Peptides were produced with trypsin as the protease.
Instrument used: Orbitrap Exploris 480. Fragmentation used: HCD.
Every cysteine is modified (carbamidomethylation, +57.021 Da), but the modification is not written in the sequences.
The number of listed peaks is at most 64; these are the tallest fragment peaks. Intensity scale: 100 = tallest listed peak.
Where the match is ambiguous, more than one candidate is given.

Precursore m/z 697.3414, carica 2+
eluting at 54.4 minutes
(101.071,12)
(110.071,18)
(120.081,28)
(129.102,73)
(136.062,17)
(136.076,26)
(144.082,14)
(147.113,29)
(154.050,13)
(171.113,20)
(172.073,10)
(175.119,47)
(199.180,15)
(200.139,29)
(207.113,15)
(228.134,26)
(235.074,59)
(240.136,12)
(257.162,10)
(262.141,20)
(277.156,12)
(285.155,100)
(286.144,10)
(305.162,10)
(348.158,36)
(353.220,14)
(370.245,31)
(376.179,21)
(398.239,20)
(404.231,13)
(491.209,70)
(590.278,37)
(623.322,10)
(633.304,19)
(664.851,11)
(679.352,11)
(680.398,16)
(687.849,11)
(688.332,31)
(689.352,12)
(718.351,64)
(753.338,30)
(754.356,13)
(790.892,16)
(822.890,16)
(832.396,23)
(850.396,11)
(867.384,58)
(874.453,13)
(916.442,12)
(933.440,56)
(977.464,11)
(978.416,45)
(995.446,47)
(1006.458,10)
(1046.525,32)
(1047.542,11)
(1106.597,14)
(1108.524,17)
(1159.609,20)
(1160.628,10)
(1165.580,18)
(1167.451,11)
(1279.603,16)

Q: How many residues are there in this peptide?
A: The peptide has 12 residues.

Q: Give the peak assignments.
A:
136.08,immonium Y
175.12,y1
235.07,b2
348.16,b3
688.33,parent-H2O^2
718.35,y6
832.40,y7
933.44,y8
1046.53,y9
1159.61,y10

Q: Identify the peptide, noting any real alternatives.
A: SM[+15.9949]IITNPPYGER
Conf.: 99%
Runners-up: none close